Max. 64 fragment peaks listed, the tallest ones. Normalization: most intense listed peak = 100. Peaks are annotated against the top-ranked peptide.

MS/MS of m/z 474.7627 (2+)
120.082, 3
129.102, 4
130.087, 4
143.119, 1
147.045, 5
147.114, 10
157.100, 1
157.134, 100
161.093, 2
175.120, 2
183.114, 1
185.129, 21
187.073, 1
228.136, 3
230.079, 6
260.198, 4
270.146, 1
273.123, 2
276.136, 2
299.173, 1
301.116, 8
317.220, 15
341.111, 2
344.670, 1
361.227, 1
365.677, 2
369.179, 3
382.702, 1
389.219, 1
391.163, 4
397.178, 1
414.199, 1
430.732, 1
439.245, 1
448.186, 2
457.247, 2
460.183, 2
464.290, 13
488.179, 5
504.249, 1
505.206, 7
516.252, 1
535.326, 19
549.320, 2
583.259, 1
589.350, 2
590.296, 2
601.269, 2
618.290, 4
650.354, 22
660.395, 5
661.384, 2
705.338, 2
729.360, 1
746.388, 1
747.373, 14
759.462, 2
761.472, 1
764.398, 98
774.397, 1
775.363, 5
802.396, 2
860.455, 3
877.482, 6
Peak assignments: 147.114 (y1); 260.198 (y2); 317.220 (y3); 464.290 (y4); 535.326 (y5); 650.354 (y6); 764.398 (y7); 382.702 (y7^2); 877.482 (y8); 439.245 (y8^2); 185.129 (b2); 299.173 (b3); 414.199 (b4); 129.102 (y1-H2O); 130.087 (y1-NH3); 746.388 (y7-H2O); 747.373 (y7-NH3); 860.455 (y8-NH3); 430.732 (y8-NH3^2); 397.178 (b4-NH3); 157.134 (a2); 187.073 (int. DA); 228.136 (int. LN); 230.079 (int. ND); 276.136 (int. AFG); 301.116 (int. NDA); 389.219 (int. AFGI); 391.163 (int. DAFG); 448.186 (int. NDAF); 120.082 (Imm-F)
Leading candidate: ALNDAFGIK - 99%
Modifications: none
Monoisotopic mass: 947.5076 Da
Share of listed intensity explained: 83%
Bonds covered: 8 of 8
Observed mass: 947.511 Da
Order not fixed by the main ion series: none

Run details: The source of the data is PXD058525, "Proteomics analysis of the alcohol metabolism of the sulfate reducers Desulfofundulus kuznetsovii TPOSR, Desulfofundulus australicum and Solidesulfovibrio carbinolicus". The protease used was trypsin. Fragment spectra were generated by HCD and measured on Orbitrap Exploris 480.